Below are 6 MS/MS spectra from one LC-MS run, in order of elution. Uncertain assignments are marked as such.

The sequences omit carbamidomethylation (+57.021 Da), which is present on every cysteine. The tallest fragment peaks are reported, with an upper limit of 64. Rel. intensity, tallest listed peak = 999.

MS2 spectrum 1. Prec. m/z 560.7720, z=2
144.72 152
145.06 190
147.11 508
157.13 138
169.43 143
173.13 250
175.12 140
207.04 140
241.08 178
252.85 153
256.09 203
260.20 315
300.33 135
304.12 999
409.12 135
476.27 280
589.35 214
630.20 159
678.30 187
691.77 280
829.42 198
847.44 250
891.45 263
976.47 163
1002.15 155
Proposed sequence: GSEEELTDIK
Chance of being right: 99%
Theoretical neutral mass: 1119.5295 Da
From protein: DnaJ homolog subfamily C member 9 (DNAJC9, A0A3Q1NAY5)
Taxon: Bos taurus
Order not fixed by the main ion series: G1-S2, T7-D8
Interpreted peaks: 147.11 (y(1)); 260.20 (y(2)); 476.27 (y(4)); 589.35 (y(5)); 847.44 (y(7)); 976.47 (y(8)); 145.06 (b(2)); 829.42 (y(7)-H2O); 256.09 (b(3)-H2O)

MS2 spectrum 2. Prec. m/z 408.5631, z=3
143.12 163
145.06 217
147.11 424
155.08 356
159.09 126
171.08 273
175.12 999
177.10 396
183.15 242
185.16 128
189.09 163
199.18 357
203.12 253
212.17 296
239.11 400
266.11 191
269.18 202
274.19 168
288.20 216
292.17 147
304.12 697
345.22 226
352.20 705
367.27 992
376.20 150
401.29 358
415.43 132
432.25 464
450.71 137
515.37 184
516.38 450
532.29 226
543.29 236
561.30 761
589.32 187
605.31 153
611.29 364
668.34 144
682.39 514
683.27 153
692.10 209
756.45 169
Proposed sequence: THLPTIESAVR
Chance of being right: 99%
Theoretical neutral mass: 1222.6670 Da
From protein: IKBKB interacting protein (IKBIP, A0AAA9RXF3)
Taxon: Bos taurus
Order not fixed by the main ion series: T1-H2, P4-I6
Interpreted peaks: 175.12 (y(1)); 274.19 (y(2)); 345.22 (y(3)); 432.25 (y(4)); 561.30 (y(5)); 239.11 (b(2)); 352.20 (b(3)); 543.29 (y(5)-H2O); 532.29 (b(5)-H2O)

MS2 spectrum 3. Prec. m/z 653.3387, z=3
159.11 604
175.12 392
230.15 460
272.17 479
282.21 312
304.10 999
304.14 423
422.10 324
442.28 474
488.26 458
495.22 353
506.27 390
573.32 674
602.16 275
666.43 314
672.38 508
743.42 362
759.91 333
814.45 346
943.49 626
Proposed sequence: SVNTEAVSQVEAAVMAVPR
Chance of being right: 90%
Theoretical neutral mass: 1956.9939 Da
From protein: KN motif and ankyrin repeat domains 1 (KANK1, F1N1B8)
Taxon: Bos taurus
Order not fixed by the main ion series: S1-V10, A16-V17
Interpreted peaks: 175.12 (y(1)); 272.17 (y(2)); 442.28 (y(4)); 573.32 (y(5)); 672.38 (y(6)); 743.42 (y(7)); 814.45 (y(8)); 943.49 (y(9)); 159.11 (a(2))

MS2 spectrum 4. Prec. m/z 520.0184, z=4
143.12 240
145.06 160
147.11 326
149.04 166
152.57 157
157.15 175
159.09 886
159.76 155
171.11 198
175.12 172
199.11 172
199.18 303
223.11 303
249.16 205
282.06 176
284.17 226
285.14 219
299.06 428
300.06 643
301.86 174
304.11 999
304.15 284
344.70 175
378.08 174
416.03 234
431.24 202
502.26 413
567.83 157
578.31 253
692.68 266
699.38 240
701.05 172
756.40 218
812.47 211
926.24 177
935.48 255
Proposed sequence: SGIIRNDSIWDELFFHK
Chance of being right: 90%
Theoretical neutral mass: 2076.0429 Da
From protein: Long-chain-fatty-acid--CoA ligase (ACSL6, A0A3Q1NEA4)
Taxon: Bos taurus
Order not fixed by the main ion series: S1-G2, I3-D7, S8-L13
Interpreted peaks: 147.11 (y(1)); 284.17 (y(2)); 431.24 (y(3)); 578.31 (y(4)); 145.06 (b(2)); 756.40 (b(7)); 159.09 (imm. W)

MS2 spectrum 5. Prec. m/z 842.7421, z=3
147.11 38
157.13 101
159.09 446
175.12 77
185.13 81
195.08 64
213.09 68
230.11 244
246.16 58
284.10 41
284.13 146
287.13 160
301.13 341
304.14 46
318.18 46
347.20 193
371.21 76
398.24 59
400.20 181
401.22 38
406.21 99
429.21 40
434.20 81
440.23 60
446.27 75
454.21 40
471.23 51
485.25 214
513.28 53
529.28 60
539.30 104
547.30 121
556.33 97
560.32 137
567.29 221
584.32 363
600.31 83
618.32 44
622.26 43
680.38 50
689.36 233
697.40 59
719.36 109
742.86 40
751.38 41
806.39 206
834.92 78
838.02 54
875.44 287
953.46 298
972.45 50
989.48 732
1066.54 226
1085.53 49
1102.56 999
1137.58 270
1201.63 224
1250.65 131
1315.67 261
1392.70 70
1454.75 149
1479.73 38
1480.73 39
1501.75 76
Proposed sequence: DPAVGFMETVSPGYSIHTYLWR
Chance of being right: 60%
Interpreted peaks: 175.12 (y(1)); 875.44 (y(6)); 1392.70 (y(11)); 1479.73 (y(12)); 213.09 (b(2)); 529.28 (y(8)-H2O^2); 195.08 (b(2)-H2O); 159.09 (imm. W); 1480.73 (y(12) iso1)
Apparently also in the isolation window: AIWNVINWENVTAR, charge 2, m/z 843.44; its peaks: 185.13 (b(2)); 246.16 (y(2)); 347.20 (y(3)); 371.21 (b(3)); 446.27 (y(4)); 485.25 (b(4)); 560.32 (y(5)); 584.32 (b(5)); 689.36 (y(6)); 697.40 (b(6)); 989.48 (y(8)); 1102.56 (y(9)); 1201.63 (y(10)); 1315.67 (y(11)); 1501.75 (y(12))

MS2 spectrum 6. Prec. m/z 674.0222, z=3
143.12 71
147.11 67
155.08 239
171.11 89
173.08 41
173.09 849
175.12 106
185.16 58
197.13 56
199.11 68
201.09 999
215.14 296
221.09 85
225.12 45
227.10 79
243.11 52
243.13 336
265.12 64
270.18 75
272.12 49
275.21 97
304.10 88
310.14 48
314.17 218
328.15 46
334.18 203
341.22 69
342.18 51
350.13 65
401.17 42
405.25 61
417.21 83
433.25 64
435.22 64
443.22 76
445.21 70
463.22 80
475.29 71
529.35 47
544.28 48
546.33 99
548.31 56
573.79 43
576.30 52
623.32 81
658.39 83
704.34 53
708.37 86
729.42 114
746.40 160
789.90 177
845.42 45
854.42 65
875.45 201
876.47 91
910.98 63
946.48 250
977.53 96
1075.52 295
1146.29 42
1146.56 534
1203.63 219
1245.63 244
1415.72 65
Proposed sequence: NQVSQFLPETFAEQLIR
Chance of being right: 90%
Theoretical neutral mass: 2019.0425 Da
From protein: Deoxynucleoside triphosphate triphosphohydrolase SAMHD1 (SAMHD1, Q0VCA5)
Taxon: Bos taurus
Order not fixed by the main ion series: N1-Q2, S4-F6, P8-E9, T10-F11, Q14-I16
Interpreted peaks: 175.12 (y(1)); 529.35 (y(4)); 658.39 (y(5)); 729.42 (y(6)); 977.53 (y(8)); 1203.63 (y(10)); 243.11 (b(2)); 342.18 (b(3)); 704.34 (b(6))
Apparently also in the isolation window: AELEYGLVAEAEAEAAEKK, charge 3, m/z 674.34; its peaks: 147.11 (y(1)); 201.09 (b(2)); 275.21 (y(2)); 314.17 (b(3)); 475.29 (y(4)); 746.40 (y(7)); 875.45 (b(8)); 946.48 (b(9)); 1075.52 (b(10)); 1146.56 (b(11)); 1245.63 (y(12)); 1415.72 (y(14))

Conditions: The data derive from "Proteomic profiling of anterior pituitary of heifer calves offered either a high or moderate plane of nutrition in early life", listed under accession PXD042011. The sample material stems from Bos taurus. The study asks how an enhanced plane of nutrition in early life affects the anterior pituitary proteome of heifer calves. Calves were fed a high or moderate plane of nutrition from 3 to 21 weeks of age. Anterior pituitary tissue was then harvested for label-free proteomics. Protease for the digest: trypsin. Precursors were fragmented using HCD; instrument: Q Exactive HF.